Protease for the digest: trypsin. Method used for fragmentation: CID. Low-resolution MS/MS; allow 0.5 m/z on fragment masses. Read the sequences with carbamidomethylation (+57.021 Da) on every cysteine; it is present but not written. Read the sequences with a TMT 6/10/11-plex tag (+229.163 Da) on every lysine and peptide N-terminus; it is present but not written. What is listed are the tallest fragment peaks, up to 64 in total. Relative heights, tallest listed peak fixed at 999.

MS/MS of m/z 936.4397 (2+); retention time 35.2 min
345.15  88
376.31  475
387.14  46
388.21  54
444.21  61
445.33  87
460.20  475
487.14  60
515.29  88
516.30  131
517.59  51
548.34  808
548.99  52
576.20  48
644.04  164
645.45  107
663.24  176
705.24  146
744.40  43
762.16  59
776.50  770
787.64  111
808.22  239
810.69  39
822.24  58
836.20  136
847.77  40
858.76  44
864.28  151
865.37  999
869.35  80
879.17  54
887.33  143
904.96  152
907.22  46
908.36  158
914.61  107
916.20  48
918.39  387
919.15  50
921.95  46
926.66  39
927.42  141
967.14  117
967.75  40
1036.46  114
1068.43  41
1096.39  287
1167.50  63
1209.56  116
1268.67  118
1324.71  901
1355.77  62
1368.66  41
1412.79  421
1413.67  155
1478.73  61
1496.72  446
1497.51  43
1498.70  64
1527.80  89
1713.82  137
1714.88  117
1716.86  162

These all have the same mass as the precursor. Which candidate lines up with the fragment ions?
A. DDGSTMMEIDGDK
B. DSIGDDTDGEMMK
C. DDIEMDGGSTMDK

A: DDGSTMMEIDGDK. b and y ions matched to peaks: 20 for A, 4 for B and 7 for C.

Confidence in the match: very strong
Peak identities: 376.31 -> y1, 548.34 -> y3, 663.24 -> y4, 776.50 -> y5, 1036.46 -> y7, 1167.50 -> y8, 1268.67 -> y9, 1355.77 -> y10, 1412.79 -> y11, 1527.80 -> y12, 345.15 -> b1, 460.20 -> b2, 705.24 -> b5, 836.20 -> b6, 1096.39 -> b8, 1209.56 -> b9, 1324.71 -> b10, 1496.72 -> b12, 645.45 -> y4-H2O, 1478.73 -> b12-H2O, 576.20 -> a4, 1068.43 -> a8, 927.42 -> prec-H2O^2, 1413.67 -> y11 isotope